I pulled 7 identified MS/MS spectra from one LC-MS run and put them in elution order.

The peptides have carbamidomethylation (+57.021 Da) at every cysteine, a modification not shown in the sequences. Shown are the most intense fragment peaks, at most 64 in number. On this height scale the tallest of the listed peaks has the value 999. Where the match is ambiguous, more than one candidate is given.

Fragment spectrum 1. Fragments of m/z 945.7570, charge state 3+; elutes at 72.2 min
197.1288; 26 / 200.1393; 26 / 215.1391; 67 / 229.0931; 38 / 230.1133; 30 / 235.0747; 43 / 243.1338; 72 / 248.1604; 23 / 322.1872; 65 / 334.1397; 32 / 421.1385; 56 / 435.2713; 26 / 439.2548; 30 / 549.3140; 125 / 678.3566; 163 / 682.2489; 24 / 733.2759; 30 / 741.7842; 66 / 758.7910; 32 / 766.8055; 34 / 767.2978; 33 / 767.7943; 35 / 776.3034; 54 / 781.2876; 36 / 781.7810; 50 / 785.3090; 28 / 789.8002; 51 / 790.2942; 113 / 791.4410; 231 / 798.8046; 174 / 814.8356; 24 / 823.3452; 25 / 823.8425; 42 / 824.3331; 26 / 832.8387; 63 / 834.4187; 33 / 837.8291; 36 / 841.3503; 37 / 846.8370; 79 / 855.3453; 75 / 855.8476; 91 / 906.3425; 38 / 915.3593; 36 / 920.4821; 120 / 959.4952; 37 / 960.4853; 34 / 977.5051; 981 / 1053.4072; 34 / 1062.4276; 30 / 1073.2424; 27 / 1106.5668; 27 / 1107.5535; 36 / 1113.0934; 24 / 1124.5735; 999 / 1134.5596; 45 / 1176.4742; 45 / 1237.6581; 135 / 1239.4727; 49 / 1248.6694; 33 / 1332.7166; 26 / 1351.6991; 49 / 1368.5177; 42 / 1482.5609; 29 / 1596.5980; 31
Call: TGN(deam)M(ox)NFSHFGEENNLFGELENLFR isolated at M+2
Chance of being right: 0.85
Could also be: something else (0.15)
Mods: deamidation on N3 and oxidation on M4; Cleavages seen: 16 of 23; Order not fixed by the main ion series: T1-M4, N5-F6, S7-H8, G10-E11, F23-R24
What each peak is:
197.1288; 26 "none" / 200.1393; 26 "none" / 215.1391; 67 "int. EL-CO" / 229.0931; 38 "int. NN" / 230.1133; 30 "none" / 235.0747; 43 "none" / 243.1338; 72 "int. EL" / 248.1604; 23 "none" / 322.1872; 65 "y_2" / 334.1397; 32 "int. FGE" / 421.1385; 56 "b_4" / 435.2713; 26 "y_3" / 439.2548; 30 "none" / 549.3140; 125 "y_4" / 678.3566; 163 "y_5" / 682.2489; 24 "b_6" / 733.2759; 30 "b_13-NH3^2+" / 741.7842; 66 "b_13^2+" / 758.7910; 32 "none" / 766.8055; 34 "none" / 767.2978; 33 "none" / 767.7943; 35 "none" / 776.3034; 54 "none" / 781.2876; 36 "none" / 781.7810; 50 "none" / 785.3090; 28 "none" / 789.8002; 51 "b_14-H2O^2+" / 790.2942; 113 "b_14-NH3^2+" / 791.4410; 231 "y_6" / 798.8046; 174 "b_14^2+" / 814.8356; 24 "none" / 823.3452; 25 "none" / 823.8425; 42 "none" / 824.3331; 26 "none" / 832.8387; 63 "none" / 834.4187; 33 "none" / 837.8291; 36 "none" / 841.3503; 37 "none" / 846.8370; 79 "b_15-NH3^2+" / 855.3453; 75 "b_15^2+" / 855.8476; 91 "b_15^2+ isotope" / 906.3425; 38 "b_8" / 915.3593; 36 "none" / 920.4821; 120 "y_7" / 959.4952; 37 "y_8-H2O" / 960.4853; 34 "y_8-NH3" / 977.5051; 981 "y_8" / 1053.4072; 34 "b_9" / 1062.4276; 30 "none" / 1073.2424; 27 "none" / 1106.5668; 27 "y_9-H2O" / 1107.5535; 36 "y_9-NH3" / 1113.0934; 24 "none" / 1124.5735; 999 "y_9" / 1134.5596; 45 "none" / 1176.4742; 45 "none" / 1237.6581; 135 "y_10" / 1239.4727; 49 "b_11" / 1248.6694; 33 "none" / 1332.7166; 26 "none" / 1351.6991; 49 "y_11" / 1368.5177; 42 "b_12" / 1482.5609; 29 "b_13" / 1596.5980; 31 "b_14"

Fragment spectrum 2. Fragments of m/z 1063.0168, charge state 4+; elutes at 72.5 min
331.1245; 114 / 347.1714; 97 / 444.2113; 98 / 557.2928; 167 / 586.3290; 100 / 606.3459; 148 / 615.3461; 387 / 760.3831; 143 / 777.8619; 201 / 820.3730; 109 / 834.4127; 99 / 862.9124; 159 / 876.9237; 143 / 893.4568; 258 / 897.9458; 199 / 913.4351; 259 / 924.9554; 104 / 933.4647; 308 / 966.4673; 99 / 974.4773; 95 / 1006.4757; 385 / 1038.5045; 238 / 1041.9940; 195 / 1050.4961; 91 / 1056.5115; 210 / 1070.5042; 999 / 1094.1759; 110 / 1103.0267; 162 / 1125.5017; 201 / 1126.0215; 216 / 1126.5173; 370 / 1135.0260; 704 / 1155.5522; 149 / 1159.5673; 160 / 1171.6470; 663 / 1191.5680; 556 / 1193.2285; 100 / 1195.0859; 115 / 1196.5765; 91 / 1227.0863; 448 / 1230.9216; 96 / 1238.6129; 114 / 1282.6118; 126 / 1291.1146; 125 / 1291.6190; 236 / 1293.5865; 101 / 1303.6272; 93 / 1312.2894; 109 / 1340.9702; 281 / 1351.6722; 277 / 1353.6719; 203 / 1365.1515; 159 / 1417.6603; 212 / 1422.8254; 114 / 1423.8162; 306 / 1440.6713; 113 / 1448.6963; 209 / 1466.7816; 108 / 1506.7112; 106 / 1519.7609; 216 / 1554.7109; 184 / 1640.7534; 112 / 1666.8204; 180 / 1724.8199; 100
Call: LLSDQLNAIMHDPAFQALEGAWTGLHDM(ox)VYGTETGTSLK isolated at M+2
Chance of being right: 0.99
Mods: oxidation on M28; Cleavages seen: 19 of 38; Order not fixed by the main ion series: S3-Q5, N7-D12, P13-A14, G24-L25, D27-V29, G31-E33, T34-K39
What each peak is:
331.1245; 114 "int. SDQ" / 347.1714; 97 "int. AFQ" / 444.2113; 98 "int. LSDQ" / 557.2928; 167 "b_5" / 586.3290; 100 "none" / 606.3459; 148 "y_6" / 615.3461; 387 "none" / 760.3831; 143 "b_14^2+" / 777.8619; 201 "y_14^2+" / 820.3730; 109 "none" / 834.4127; 99 "none" / 862.9124; 159 "y_16^2+" / 876.9237; 143 "none" / 893.4568; 258 "y_9" / 897.9458; 199 "b_16^2+" / 913.4351; 259 "y_17^2+" / 924.9554; 104 "b_17-NH3^2+" / 933.4647; 308 "b_17^2+" / 966.4673; 99 "none" / 974.4773; 95 "y_18-CH4SO^2+" / 1006.4757; 385 "y_18^2+" / 1038.5045; 238 "y_10-H2O" / 1041.9940; 195 "y_19^2+" / 1050.4961; 91 "none" / 1056.5115; 210 "y_10" / 1070.5042; 999 "y_20^2+" / 1094.1759; 110 "none" / 1103.0267; 162 "y_21-CH4SO^2+" / 1125.5017; 201 "none" / 1126.0215; 216 "y_21-H2O^2+" / 1126.5173; 370 "y_21-NH3^2+" / 1135.0260; 704 "y_21^2+" / 1155.5522; 149 "none" / 1159.5673; 160 "y_22-CH4SO^2+" / 1171.6470; 663 "none" / 1191.5680; 556 "y_22^2+" / 1193.2285; 100 "y_33^3+" / 1195.0859; 115 "y_23-CH4SO^2+" / 1196.5765; 91 "none" / 1227.0863; 448 "y_23^2+" / 1230.9216; 96 "y_34^3+" / 1238.6129; 114 "none" / 1282.6118; 126 "y_24-NH3^2+" / 1291.1146; 125 "y_24^2+" / 1291.6190; 236 "y_24^2+ isotope" / 1293.5865; 101 "none" / 1303.6272; 93 "none" / 1312.2894; 109 "none" / 1340.9702; 281 "y_37^3+" / 1351.6722; 277 "b_12" / 1353.6719; 203 "none" / 1365.1515; 159 "none" / 1417.6603; 212 "y_13" / 1422.8254; 114 "none" / 1423.8162; 306 "none" / 1440.6713; 113 "none" / 1448.6963; 209 "none" / 1466.7816; 108 "none" / 1506.7112; 106 "none" / 1519.7609; 216 "b_14" / 1554.7109; 184 "y_14" / 1640.7534; 112 "none" / 1666.8204; 180 "b_15" / 1724.8199; 100 "y_16"

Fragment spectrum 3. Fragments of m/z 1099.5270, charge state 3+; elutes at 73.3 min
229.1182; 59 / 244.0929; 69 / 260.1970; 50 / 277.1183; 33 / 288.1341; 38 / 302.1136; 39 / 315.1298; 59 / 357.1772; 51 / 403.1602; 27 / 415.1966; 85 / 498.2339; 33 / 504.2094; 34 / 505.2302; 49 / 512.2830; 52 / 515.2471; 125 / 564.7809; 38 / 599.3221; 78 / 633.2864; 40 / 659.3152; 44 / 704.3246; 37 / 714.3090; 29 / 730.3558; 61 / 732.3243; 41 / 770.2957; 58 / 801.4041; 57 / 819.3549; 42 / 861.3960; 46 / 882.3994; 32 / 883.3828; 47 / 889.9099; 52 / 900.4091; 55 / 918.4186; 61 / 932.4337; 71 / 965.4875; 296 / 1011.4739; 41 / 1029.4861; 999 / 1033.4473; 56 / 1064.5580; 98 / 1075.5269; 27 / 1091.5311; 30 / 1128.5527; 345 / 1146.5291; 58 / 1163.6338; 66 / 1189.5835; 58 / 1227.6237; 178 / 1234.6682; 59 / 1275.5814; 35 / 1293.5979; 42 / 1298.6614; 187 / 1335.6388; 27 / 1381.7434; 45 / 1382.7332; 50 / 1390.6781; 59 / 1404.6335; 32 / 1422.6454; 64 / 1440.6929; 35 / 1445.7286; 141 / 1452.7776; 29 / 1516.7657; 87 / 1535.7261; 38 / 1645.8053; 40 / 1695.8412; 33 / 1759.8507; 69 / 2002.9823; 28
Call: LDWTTDSVDLFEINEAFAVVPMAAM(ox)HDLK isolated at M+2
Chance of being right: 0.85
Could also be: LDWTTDSVDLFEIN(deam)EAFAVVPMAAM(ox)HDLK isolated at M+1 (0.15)
The 1 Da shift has two readings: isotope or deamidation.
Mods: oxidation on M25; Cleavages seen: 22 of 28; Order not fixed by the main ion series: L1-D2, T4-D6, M22-A23, H26-D27, L28-K29
What each peak is (best match):
229.1182; 59 "b_2" / 244.0929; 69 "int. NE" / 260.1970; 50 "y_2" / 277.1183; 33 "int. FE" / 288.1341; 38 "int. WT" / 302.1136; 39 "int. DW" / 315.1298; 59 "int. NEA" / 357.1772; 51 "int. EIN" / 403.1602; 27 "int. DWT" / 415.1966; 85 "b_3" / 498.2339; 33 "b_4-H2O" / 504.2094; 34 "int. DWTT" / 505.2302; 49 "int. DLFE" / 512.2830; 52 "y_4" / 515.2471; 125 "y_9^2+" / 564.7809; 38 "y_10^2+" / 599.3221; 78 "none" / 633.2864; 40 "none" / 659.3152; 44 "y_5" / 704.3246; 37 "a_6" / 714.3090; 29 "b_6-H2O" / 730.3558; 61 "y_6" / 732.3243; 41 "b_6" / 770.2957; 58 "none" / 801.4041; 57 "none" / 819.3549; 42 "b_7" / 861.3960; 46 "none" / 882.3994; 32 "none" / 883.3828; 47 "none" / 889.9099; 52 "none" / 900.4091; 55 "b_8-H2O" / 918.4186; 61 "b_8" / 932.4337; 71 "y_8" / 965.4875; 296 "y_9-CH4SO" / 1011.4739; 41 "y_9-H2O" / 1029.4861; 999 "y_9" / 1033.4473; 56 "b_9" / 1064.5580; 98 "y_10-CH4SO" / 1075.5269; 27 "none" / 1091.5311; 30 "none" / 1128.5527; 345 "y_10" / 1146.5291; 58 "b_10" / 1163.6338; 66 "none" / 1189.5835; 58 "none" / 1227.6237; 178 "y_11" / 1234.6682; 59 "y_12-CH4SO" / 1275.5814; 35 "b_11-H2O" / 1293.5979; 42 "b_11" / 1298.6614; 187 "y_12" / 1335.6388; 27 "none" / 1381.7434; 45 "none" / 1382.7332; 50 "none" / 1390.6781; 59 "none" / 1404.6335; 32 "b_12-H2O" / 1422.6454; 64 "b_12" / 1440.6929; 35 "y_26^2+" / 1445.7286; 141 "y_13" / 1452.7776; 29 "none" / 1516.7657; 87 "y_14" / 1535.7261; 38 "b_13" / 1645.8053; 40 "y_15" / 1695.8412; 33 "none" / 1759.8507; 69 "y_16" / 2002.9823; 28 "none"

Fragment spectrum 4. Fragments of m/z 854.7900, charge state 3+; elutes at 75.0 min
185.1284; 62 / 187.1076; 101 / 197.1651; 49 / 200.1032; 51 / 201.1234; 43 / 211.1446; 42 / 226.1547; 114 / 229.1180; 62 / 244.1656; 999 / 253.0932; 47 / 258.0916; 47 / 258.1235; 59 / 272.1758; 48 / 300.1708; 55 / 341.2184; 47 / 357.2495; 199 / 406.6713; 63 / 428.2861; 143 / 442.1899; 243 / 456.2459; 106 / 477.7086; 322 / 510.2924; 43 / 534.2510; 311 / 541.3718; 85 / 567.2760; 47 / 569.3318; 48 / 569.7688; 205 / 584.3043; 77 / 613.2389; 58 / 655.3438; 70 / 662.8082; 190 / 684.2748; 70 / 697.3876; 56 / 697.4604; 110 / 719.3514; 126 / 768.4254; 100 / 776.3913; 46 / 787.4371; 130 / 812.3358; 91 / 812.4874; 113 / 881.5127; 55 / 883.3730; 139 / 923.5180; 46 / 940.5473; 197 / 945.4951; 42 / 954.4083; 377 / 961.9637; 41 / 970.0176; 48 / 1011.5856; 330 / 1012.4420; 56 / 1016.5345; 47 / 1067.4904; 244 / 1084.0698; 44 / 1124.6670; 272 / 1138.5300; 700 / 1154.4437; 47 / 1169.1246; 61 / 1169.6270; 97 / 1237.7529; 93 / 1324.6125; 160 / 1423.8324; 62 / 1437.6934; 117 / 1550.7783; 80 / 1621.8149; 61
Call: DHGMTAAQAALAWLLAQDGVIAIPK isolated at M+1
Chance of being right: 0.99
Mods: none; Cleavages seen: 18 of 24; Order not fixed by the main ion series: D1-H2, G3-A6, G19-V20, P24-K25
What each peak is:
185.1284; 62 "int. AL" / 187.1076; 101 "none" / 197.1651; 49 "none" / 200.1032; 51 "int. AQ" / 201.1234; 43 "none" / 211.1446; 42 "int. IP" / 226.1547; 114 "y_2-H2O" / 229.1180; 62 "none" / 244.1656; 999 "y_2" / 253.0932; 47 "b_2" / 258.0916; 47 "none" / 258.1235; 59 "int. AW" / 272.1758; 48 "int. WL-CO" / 300.1708; 55 "int. WL" / 341.2184; 47 "int. GVIA" / 357.2495; 199 "y_3" / 406.6713; 63 "b_8^2+" / 428.2861; 143 "y_4" / 442.1899; 243 "b_9^2+" / 456.2459; 106 "none" / 477.7086; 322 "b_10^2+" / 510.2924; 43 "none" / 534.2510; 311 "b_11^2+" / 541.3718; 85 "y_5" / 567.2760; 47 "none" / 569.3318; 48 "none" / 569.7688; 205 "b_12^2+" / 584.3043; 77 "none" / 613.2389; 58 "b_6" / 655.3438; 70 "none" / 662.8082; 190 "b_13^2+" / 684.2748; 70 "b_7" / 697.3876; 56 "none" / 697.4604; 110 "y_7" / 719.3514; 126 "b_14^2+" / 768.4254; 100 "none" / 776.3913; 46 "none" / 787.4371; 130 "none" / 812.3358; 91 "b_8" / 812.4874; 113 "y_8" / 881.5127; 55 "none" / 883.3730; 139 "b_9" / 923.5180; 46 "y_9-NH3" / 940.5473; 197 "y_9" / 945.4951; 42 "none" / 954.4083; 377 "b_10" / 961.9637; 41 "none" / 970.0176; 48 "none" / 1011.5856; 330 "y_10" / 1012.4420; 56 "none" / 1016.5345; 47 "none" / 1067.4904; 244 "b_11" / 1084.0698; 44 "none" / 1124.6670; 272 "y_11" / 1138.5300; 700 "b_12" / 1154.4437; 47 "none" / 1169.1246; 61 "none" / 1169.6270; 97 "none" / 1237.7529; 93 "y_12" / 1324.6125; 160 "b_13" / 1423.8324; 62 "y_13" / 1437.6934; 117 "b_14" / 1550.7783; 80 "b_15" / 1621.8149; 61 "b_16"

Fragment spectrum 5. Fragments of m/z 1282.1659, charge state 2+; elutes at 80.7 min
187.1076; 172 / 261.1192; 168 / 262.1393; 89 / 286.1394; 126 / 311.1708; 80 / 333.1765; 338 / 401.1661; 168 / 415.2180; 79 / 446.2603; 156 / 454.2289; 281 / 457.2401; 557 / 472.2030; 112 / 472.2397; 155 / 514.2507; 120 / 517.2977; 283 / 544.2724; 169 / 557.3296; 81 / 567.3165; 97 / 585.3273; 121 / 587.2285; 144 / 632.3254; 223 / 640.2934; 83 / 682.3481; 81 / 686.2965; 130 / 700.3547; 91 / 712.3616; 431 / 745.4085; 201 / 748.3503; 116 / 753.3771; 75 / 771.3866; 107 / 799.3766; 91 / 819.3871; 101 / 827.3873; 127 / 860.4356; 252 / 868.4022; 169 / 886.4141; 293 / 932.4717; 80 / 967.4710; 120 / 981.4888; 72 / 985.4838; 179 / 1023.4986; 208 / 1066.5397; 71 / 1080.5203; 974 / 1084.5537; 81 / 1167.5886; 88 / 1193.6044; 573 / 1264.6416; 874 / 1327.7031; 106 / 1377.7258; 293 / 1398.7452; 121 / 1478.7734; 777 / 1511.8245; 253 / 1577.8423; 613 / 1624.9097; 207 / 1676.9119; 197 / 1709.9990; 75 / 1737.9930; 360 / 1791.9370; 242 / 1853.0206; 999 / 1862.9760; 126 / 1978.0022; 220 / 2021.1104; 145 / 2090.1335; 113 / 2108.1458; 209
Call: SVIDGLDADVVTLALGYDIDAIADK isolated at M+1
Chance of being right: 0.99
Mods: none; Cleavages seen: 21 of 24; Order not fixed by the main ion series: S1-V2, I3-D4, D24-K25
What each peak is:
187.1076; 172 "b_2" / 261.1192; 168 "none" / 262.1393; 89 "y_2" / 286.1394; 126 "int. IDG" / 311.1708; 80 "none" / 333.1765; 338 "y_3" / 401.1661; 168 "int. DGLD" / 415.2180; 79 "b_4" / 446.2603; 156 "y_4" / 454.2289; 281 "b_5-H2O" / 457.2401; 557 "none" / 472.2030; 112 "none" / 472.2397; 155 "b_5" / 514.2507; 120 "none" / 517.2977; 283 "y_5" / 544.2724; 169 "none" / 557.3296; 81 "a_6" / 567.3165; 97 "b_6-H2O" / 585.3273; 121 "b_6" / 587.2285; 144 "none" / 632.3254; 223 "y_6" / 640.2934; 83 "none" / 682.3481; 81 "none" / 686.2965; 130 "none" / 700.3547; 91 "b_7" / 712.3616; 431 "none" / 745.4085; 201 "y_7" / 748.3503; 116 "none" / 753.3771; 75 "b_8-H2O" / 771.3866; 107 "b_8" / 799.3766; 91 "none" / 819.3871; 101 "none" / 827.3873; 127 "none" / 860.4356; 252 "y_8" / 868.4022; 169 "b_9-H2O" / 886.4141; 293 "b_9" / 932.4717; 80 "none" / 967.4710; 120 "b_10-H2O" / 981.4888; 72 "none" / 985.4838; 179 "b_10" / 1023.4986; 208 "y_9" / 1066.5397; 71 "b_11-H2O" / 1080.5203; 974 "y_10" / 1084.5537; 81 "b_11" / 1167.5886; 88 "b_12-H2O" / 1193.6044; 573 "y_11" / 1264.6416; 874 "y_12" / 1327.7031; 106 "none" / 1377.7258; 293 "y_13" / 1398.7452; 121 "none" / 1478.7734; 777 "y_14" / 1511.8245; 253 "none" / 1577.8423; 613 "y_15" / 1624.9097; 207 "none" / 1676.9119; 197 "y_16" / 1709.9990; 75 "none" / 1737.9930; 360 "none" / 1791.9370; 242 "y_17" / 1853.0206; 999 "none" / 1862.9760; 126 "y_18" / 1978.0022; 220 "y_19" / 2021.1104; 145 "none" / 2090.1335; 113 "none" / 2108.1458; 209 "none"

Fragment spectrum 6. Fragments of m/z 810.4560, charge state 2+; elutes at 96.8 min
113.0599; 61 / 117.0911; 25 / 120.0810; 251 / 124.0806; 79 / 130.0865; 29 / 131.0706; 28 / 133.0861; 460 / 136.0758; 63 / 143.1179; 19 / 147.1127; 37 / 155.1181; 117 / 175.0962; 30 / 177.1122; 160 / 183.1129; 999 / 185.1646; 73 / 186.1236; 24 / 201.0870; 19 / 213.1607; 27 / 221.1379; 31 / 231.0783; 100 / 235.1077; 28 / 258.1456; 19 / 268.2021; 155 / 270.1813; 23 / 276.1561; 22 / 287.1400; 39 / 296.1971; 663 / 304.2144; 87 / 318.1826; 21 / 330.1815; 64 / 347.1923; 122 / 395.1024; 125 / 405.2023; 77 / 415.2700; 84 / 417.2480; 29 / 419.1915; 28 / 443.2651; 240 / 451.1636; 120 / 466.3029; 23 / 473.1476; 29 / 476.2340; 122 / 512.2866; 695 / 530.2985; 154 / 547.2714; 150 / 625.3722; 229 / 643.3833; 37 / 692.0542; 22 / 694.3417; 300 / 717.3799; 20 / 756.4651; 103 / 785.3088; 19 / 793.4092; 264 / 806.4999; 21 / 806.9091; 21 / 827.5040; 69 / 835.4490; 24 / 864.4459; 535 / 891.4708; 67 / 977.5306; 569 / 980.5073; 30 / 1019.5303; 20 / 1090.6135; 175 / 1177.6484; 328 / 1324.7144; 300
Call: (+26)-VGIFSILAVFAEAEK
Chance of being right: 0.90
Mods: an acetaldehyde adduct on the N-terminus; Cleavages seen: 13 of 14; Order not fixed by the main ion series: V1-G2
What each peak is:
113.0599; 61 "none" / 117.0911; 25 "none" / 120.0810; 251 "imm. F" / 124.0806; 79 "none" / 130.0865; 29 "y_1-NH3" / 131.0706; 28 "none" / 133.0861; 460 "none" / 136.0758; 63 "none" / 143.1179; 19 "none" / 147.1127; 37 "y_1" / 155.1181; 117 "a_2" / 175.0962; 30 "none" / 177.1122; 160 "none" / 183.1129; 999 "b_2" / 185.1646; 73 "none" / 186.1236; 24 "none" / 201.0870; 19 "int. AE" / 213.1607; 27 "none" / 221.1379; 31 "none" / 231.0783; 100 "none" / 235.1077; 28 "int. FS" / 258.1456; 19 "y_2-H2O" / 268.2021; 155 "a_3" / 270.1813; 23 "none" / 276.1561; 22 "y_2" / 287.1400; 39 "none" / 296.1971; 663 "b_3" / 304.2144; 87 "none" / 318.1826; 21 "int. GIF" / 330.1815; 64 "none" / 347.1923; 122 "y_3" / 395.1024; 125 "none" / 405.2023; 77 "none" / 415.2700; 84 "a_4" / 417.2480; 29 "none" / 419.1915; 28 "int. FAEA" / 443.2651; 240 "b_4" / 451.1636; 120 "none" / 466.3029; 23 "none" / 473.1476; 29 "none" / 476.2340; 122 "y_4" / 512.2866; 695 "b_5-H2O" / 530.2985; 154 "b_5" / 547.2714; 150 "y_5" / 625.3722; 229 "b_6-H2O" / 643.3833; 37 "b_6" / 692.0542; 22 "none" / 694.3417; 300 "y_6" / 717.3799; 20 "none" / 756.4651; 103 "b_7" / 785.3088; 19 "none" / 793.4092; 264 "y_7" / 806.4999; 21 "none" / 806.9091; 21 "none" / 827.5040; 69 "b_8" / 835.4490; 24 "none" / 864.4459; 535 "y_8" / 891.4708; 67 "none" / 977.5306; 569 "y_9" / 980.5073; 30 "none" / 1019.5303; 20 "none" / 1090.6135; 175 "y_10" / 1177.6484; 328 "y_11" / 1324.7144; 300 "y_12"

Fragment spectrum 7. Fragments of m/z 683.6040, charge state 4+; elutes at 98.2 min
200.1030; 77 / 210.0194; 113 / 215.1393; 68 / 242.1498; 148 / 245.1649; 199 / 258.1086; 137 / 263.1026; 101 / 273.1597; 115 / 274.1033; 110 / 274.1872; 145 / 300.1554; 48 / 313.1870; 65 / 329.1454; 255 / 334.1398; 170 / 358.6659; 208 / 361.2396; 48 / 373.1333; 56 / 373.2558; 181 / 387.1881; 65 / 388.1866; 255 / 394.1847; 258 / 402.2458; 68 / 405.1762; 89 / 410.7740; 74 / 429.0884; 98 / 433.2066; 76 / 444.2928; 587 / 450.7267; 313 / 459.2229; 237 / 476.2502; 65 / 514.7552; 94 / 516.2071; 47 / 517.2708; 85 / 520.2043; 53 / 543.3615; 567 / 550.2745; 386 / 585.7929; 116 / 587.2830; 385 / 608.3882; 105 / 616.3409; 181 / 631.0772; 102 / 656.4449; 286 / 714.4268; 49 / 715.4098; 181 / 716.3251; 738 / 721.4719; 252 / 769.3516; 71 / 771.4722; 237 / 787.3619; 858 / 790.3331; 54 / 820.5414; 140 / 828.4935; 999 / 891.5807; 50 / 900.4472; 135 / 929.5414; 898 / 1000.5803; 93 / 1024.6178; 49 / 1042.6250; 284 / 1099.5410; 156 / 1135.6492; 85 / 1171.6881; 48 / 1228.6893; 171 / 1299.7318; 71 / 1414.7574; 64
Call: (+26)-VFDAQEALQAAFDAGELTGDLVAVVR
Chance of being right: 0.85
Could also be: something else (0.15)
Mods: an acetaldehyde adduct on the N-terminus; Cleavages seen: 20 of 25; Order not fixed by the main ion series: V1-F2, Q9-A10, A11-F12, G15-E16, V25-R26
What each peak is:
200.1030; 77 "int. AQ" / 210.0194; 113 "none" / 215.1393; 68 "int. LT" / 242.1498; 148 "int. LQ" / 245.1649; 199 "a_2" / 258.1086; 137 "int. QE" / 263.1026; 101 "int. FD" / 273.1597; 115 "b_2" / 274.1033; 110 "int. TGD" / 274.1872; 145 "y_2" / 300.1554; 48 "int. GEL" / 313.1870; 65 "int. ALQ" / 329.1454; 255 "int. AQE" / 334.1398; 170 "int. FDA" / 358.6659; 208 "none" / 361.2396; 48 "none" / 373.1333; 56 "int. DAGE" / 373.2558; 181 "y_3" / 387.1881; 65 "int. LTGD" / 388.1866; 255 "b_3" / 394.1847; 258 "none" / 402.2458; 68 "none" / 405.1762; 89 "int. AAFD" / 410.7740; 74 "none" / 429.0884; 98 "none" / 433.2066; 76 "none" / 444.2928; 587 "y_4" / 450.7267; 313 "none" / 459.2229; 237 "b_4" / 476.2502; 65 "none" / 514.7552; 94 "none" / 516.2071; 47 "none" / 517.2708; 85 "none" / 520.2043; 53 "none" / 543.3615; 567 "y_5" / 550.2745; 386 "none" / 585.7929; 116 "none" / 587.2830; 385 "b_5" / 608.3882; 105 "none" / 616.3409; 181 "none" / 631.0772; 102 "none" / 656.4449; 286 "y_6" / 714.4268; 49 "none" / 715.4098; 181 "none" / 716.3251; 738 "b_6" / 721.4719; 252 "none" / 769.3516; 71 "b_7-H2O" / 771.4722; 237 "y_7" / 787.3619; 858 "b_7" / 790.3331; 54 "none" / 820.5414; 140 "none" / 828.4935; 999 "y_8" / 891.5807; 50 "none" / 900.4472; 135 "b_8" / 929.5414; 898 "y_9" / 1000.5803; 93 "none" / 1024.6178; 49 "y_10-H2O" / 1042.6250; 284 "y_10" / 1099.5410; 156 "b_10" / 1135.6492; 85 "none" / 1171.6881; 48 "none" / 1228.6893; 171 "y_12" / 1299.7318; 71 "y_13" / 1414.7574; 64 "y_14"

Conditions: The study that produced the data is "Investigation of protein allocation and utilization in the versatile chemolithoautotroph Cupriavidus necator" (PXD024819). Sample species: Cupriavidus necator H16. The study asks how the chemolithoautotroph Cupriavidus necator H16 allocates its proteome across growth conditions. Cells were grown in chemostats limited by fructose, formate, succinate or ammonium, with the dilution (growth) rate raised stepwise from 0.05 to 0.25 per hour. Steady-state proteomes were quantified label-free and used to constrain a resource balance analysis model. Bead-beating lysis in urea/TEAB, DTT reduction, chloroacetamide alkylation, Lys-C and trypsin digestion, SPE cleanup; nanoLC C18 (50 cm) 90 min gradient on Q Exactive HF, data-dependent top-8 acquisition, label-free. Experimental condition: strain: H16 (DSM 428); genome: GCA_000009285.2; material: whole cells; setting: chemostat steady state; medium: minimal medium, ammonium limitation (fructose carbon source); dilution rate: 0.25 per hour. Digest: trypsin. MS/MS on Q Exactive HF, fragmentation by HCD.